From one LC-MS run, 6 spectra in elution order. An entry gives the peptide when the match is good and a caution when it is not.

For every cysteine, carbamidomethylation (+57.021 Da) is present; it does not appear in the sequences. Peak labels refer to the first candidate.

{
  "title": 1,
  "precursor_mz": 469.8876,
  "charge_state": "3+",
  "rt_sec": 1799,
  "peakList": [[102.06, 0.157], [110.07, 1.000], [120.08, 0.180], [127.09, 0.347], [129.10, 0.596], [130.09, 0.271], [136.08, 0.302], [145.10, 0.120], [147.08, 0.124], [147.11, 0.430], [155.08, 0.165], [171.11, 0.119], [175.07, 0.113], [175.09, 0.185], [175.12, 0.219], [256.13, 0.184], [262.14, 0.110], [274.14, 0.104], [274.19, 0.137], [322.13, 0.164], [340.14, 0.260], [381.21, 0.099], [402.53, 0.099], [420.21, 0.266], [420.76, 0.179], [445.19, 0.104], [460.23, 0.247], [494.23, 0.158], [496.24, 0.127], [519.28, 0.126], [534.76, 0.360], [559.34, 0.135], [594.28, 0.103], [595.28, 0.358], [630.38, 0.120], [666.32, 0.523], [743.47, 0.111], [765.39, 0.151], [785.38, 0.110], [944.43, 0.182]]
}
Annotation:
m/z 147.11: y1
m/z 262.14: y2
m/z 420.21: y4
m/z 519.28: y5
m/z 785.38: y7
m/z 534.76: y9^2
m/z 402.53: y10^3
m/z 340.14: b3
m/z 445.19: b7^2
m/z 129.10: y1-H2O
m/z 130.09: y1-NH3
m/z 594.28: y10-H2O^2
m/z 322.13: b3-H2O
m/z 175.09: a2
m/z 102.06: imm(E)
m/z 110.07: imm(H)
Candidate peptides:
* AMHPWEHVSADK (very high)
Observed mass: 1406.641 Da; Specificity: one end was not made by the enzyme

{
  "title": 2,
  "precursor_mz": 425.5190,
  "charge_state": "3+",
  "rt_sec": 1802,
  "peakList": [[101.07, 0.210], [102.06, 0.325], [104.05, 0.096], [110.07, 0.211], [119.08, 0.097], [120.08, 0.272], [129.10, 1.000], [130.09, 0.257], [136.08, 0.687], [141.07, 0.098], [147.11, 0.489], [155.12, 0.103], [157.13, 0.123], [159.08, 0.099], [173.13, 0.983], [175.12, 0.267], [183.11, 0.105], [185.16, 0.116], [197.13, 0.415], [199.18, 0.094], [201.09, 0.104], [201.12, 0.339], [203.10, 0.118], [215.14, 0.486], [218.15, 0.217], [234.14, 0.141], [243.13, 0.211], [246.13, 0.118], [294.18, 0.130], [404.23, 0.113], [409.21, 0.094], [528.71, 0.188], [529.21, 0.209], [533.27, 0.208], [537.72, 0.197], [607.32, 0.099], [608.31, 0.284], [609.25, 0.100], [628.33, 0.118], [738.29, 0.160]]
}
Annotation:
m/z 147.11: y1
m/z 218.15: y2
m/z 537.72: y10^2
m/z 201.12: b2
m/z 129.10: y1-H2O
m/z 130.09: y1-NH3
m/z 528.71: y10-H2O^2
m/z 529.21: y10-NH3^2
m/z 183.11: b2-H2O
m/z 173.13: a2
m/z 102.06: imm(E)
Candidate peptides:
* TVIDEASSTDAK plus a calcium ion in place of two protons (+37.947 Da), site not determined (low)
Observed mass: 1273.535 Da

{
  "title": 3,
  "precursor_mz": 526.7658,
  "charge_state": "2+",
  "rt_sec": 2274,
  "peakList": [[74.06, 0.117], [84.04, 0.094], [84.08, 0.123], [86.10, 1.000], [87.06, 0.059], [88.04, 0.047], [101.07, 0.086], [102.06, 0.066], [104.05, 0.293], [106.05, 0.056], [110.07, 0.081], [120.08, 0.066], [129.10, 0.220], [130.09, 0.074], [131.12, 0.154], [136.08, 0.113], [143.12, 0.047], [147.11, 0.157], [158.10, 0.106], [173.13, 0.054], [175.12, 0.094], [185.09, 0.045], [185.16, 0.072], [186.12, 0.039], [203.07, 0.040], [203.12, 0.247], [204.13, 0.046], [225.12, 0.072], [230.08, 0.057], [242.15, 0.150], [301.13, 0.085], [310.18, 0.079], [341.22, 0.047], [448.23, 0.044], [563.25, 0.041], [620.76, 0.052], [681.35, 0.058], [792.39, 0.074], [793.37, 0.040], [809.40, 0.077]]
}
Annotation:
m/z 147.11: y1
m/z 204.13: y2
m/z 301.13: b2
m/z 129.10: y1-H2O
m/z 130.09: y1-NH3
m/z 186.12: y2-H2O
m/z 84.08: imm(K-NH3)
m/z 86.10: imm(L/I)
m/z 88.04: imm(D)
m/z 110.07: imm(H)
m/z 136.08: imm(Y)
Candidate peptides:
* YHIYGVDGK with an M+1 precursor (low)
Observed mass: 1051.517 Da (M+1 peak)

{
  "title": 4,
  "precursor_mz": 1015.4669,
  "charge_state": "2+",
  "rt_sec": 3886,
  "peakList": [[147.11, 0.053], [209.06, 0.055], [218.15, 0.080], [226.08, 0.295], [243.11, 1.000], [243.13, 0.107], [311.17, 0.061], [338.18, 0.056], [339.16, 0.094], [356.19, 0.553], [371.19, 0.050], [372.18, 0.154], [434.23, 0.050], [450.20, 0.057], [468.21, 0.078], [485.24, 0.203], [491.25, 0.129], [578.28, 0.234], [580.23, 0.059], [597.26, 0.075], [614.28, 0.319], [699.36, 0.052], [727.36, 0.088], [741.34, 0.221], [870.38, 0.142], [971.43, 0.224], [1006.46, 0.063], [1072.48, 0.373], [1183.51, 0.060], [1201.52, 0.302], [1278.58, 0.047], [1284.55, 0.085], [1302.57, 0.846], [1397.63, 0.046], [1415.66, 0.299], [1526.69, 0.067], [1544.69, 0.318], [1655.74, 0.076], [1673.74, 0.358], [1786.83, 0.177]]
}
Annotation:
m/z 147.11: y1
m/z 218.15: y2
m/z 434.23: y4
m/z 491.25: y5
m/z 578.28: y6
m/z 741.34: y7
m/z 870.38: y8
m/z 971.43: y9
m/z 1072.48: y10
m/z 1201.52: y11
m/z 1302.57: y12
m/z 1415.66: y13
m/z 1544.69: y14
m/z 1673.74: y15
m/z 1786.83: y16
m/z 243.11: b2
m/z 356.19: b3
m/z 485.24: b4
m/z 614.28: b5
m/z 727.36: b6
m/z 1183.51: y11-H2O
m/z 1284.55: y12-H2O
m/z 1397.63: y13-H2O
m/z 1526.69: y14-H2O
m/z 1655.74: y15-H2O
m/z 226.08: b2-NH3
m/z 338.18: b3-H2O
m/z 339.16: b3-NH3
m/z 468.21: b4-NH3
m/z 597.26: b5-NH3
m/z 1006.46: p-NH3^2
m/z 243.13: LE internal
m/z 371.19: QLE internal
m/z 372.18: LEE internal
Candidate peptides:
* NQLEEITETTEYSGSEAK with an M+1 precursor (very high)
Observed mass: 2028.919 Da (M+1 peak)

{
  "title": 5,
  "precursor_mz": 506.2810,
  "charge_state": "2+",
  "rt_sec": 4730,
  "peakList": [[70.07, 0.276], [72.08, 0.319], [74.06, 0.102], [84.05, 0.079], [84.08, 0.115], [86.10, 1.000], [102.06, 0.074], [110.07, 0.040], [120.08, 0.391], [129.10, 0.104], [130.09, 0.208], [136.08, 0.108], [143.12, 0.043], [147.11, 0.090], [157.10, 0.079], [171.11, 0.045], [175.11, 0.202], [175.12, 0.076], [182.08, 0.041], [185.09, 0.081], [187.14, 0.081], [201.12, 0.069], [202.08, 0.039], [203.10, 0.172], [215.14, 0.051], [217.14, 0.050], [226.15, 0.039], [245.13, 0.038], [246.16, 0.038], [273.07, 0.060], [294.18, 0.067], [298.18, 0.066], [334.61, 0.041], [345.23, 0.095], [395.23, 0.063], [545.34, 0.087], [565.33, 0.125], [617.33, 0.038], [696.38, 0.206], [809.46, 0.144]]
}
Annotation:
m/z 147.11: y1
m/z 294.18: y2
m/z 395.23: y3
m/z 565.33: y5
m/z 696.38: y6
m/z 809.46: y7
m/z 203.10: b2
m/z 129.10: y1-H2O
m/z 130.09: y1-NH3
m/z 185.09: b2-H2O
m/z 298.18: b3-H2O
m/z 74.06: a1
m/z 175.11: a2
m/z 143.12: GL-CO internal
m/z 171.11: GL internal
m/z 187.14: TI-CO internal
m/z 215.14: TI internal
m/z 217.14: IM-CO internal
m/z 245.13: IM internal
m/z 84.08: imm(K-NH3)
m/z 86.10: imm(L/I)
m/z 120.08: imm(F)
Candidate peptides:
* TTIMGLTFK (very high)
Observed mass: 1010.547 Da; Specificity: one end was not made by the enzyme

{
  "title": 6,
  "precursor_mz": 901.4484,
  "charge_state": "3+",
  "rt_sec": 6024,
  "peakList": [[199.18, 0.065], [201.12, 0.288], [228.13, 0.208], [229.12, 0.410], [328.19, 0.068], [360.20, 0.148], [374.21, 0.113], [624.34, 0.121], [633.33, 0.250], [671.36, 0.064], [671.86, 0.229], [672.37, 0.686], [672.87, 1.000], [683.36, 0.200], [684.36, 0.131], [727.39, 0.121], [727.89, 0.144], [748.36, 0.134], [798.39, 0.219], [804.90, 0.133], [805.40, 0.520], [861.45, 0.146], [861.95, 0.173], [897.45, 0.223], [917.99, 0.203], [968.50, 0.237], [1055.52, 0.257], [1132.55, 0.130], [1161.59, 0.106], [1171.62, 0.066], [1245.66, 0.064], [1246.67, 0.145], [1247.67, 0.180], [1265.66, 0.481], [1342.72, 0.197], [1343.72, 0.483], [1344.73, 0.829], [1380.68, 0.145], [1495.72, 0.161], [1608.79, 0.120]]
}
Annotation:
m/z 360.20: y3
m/z 683.36: y6
m/z 798.39: y7
m/z 897.45: y8
m/z 968.50: y9
m/z 1055.52: y10
m/z 1265.66: y12
m/z 633.33: y12^2
m/z 1380.68: y13
m/z 1495.72: y14
m/z 748.36: y14^2
m/z 1608.79: y15
m/z 804.90: y15^2
m/z 861.45: y16^2
m/z 917.99: y17^2
m/z 624.34: y12-H2O^2
m/z 805.40: y15^2 13C
m/z 861.95: y16^2 13C
Candidate peptides:
* AVYSGCDILLLDDPLSAVDSHVGQR with an M+2 precursor (very high)
Observed mass: 2701.323 Da (M+2 peak)

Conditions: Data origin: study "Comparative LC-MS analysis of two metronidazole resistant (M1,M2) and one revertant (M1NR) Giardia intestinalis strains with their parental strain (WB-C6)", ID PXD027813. Organism(s): Giardia lamblia ATCC 50803. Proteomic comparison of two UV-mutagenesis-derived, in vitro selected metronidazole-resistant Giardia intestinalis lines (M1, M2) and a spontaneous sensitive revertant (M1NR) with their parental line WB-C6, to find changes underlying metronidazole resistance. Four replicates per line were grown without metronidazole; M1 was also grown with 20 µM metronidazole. Experimental condition: material: trophozoite cells; medium: TYI-S-33; strain: WB-C6; genotype: parental, metronidazole sensitive. The digestion used trypsin. MS instrument: Q Exactive Plus | fragmentation: HCD.